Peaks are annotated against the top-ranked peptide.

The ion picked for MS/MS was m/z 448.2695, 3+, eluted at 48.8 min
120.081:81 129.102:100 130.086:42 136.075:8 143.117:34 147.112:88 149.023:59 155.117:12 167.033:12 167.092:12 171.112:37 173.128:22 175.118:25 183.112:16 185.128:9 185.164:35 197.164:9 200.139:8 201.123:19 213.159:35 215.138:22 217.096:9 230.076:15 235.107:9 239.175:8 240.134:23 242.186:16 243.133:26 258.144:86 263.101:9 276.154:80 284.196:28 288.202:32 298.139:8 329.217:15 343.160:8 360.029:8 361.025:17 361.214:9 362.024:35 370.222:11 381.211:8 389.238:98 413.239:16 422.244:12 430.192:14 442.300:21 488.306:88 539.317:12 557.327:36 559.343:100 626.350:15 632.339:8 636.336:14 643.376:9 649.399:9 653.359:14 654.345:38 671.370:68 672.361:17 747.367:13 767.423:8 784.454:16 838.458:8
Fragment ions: 147.112 (y1 +K); 276.154 (y2 +E); 389.238 (y3 +L); 488.306 (y4 +V); 559.343 (y5 +A); 242.186 (b2 +KL); 329.217 (b3 +S); 442.300 (b4 +L); 557.327 (b5 +D); 671.370 (b6 +N); 784.454 (b7 +L); 129.102 (y1-H2O); 130.086 (y1-NH3); 258.144 (y2-H2O); 539.317 (b5-H2O); 653.359 (b6-H2O); 654.345 (b6-NH3); 767.423 (b7-NH3); 838.458 (b8-NH3); 643.376 (a6); 143.117 (AV-CO internal); 171.112 (AV internal); 173.128 (LS-CO internal); 183.112 (LS-H2O internal); 185.128 (LA internal); 185.164 (VL-CO internal); 201.123 (LS internal); 213.159 (VL internal); 215.138 (LE-CO internal); 230.076 (DN internal); 243.133 (LE internal); 284.196 (LAV internal); 343.160 (LDN internal); 413.239 (AVLE internal); 430.192 (SLDN internal)
Assignment: KLSLDNLAVLEK (prob. 0.99)
Formula: C60H107N15O19
Monoisotopic mass: 1341.7868 Da
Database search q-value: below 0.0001
Source protein: phosphoserine transaminase (PTTT1_LOCUS269, A0A8J9WZU8)
Position in protein: 271-282
Neutral mass: 1341.787 Da
Order not fixed by the main ion series: K1-L2

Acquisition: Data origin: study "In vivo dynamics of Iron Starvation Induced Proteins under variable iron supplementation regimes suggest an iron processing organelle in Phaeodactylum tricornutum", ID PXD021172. organism=Phaeodactylum tricornutum. Conditions of this sample: material: cells. Digestion of the proteins employed trypsin. Tandem mass spectra were obtained on Q Exactive Plus.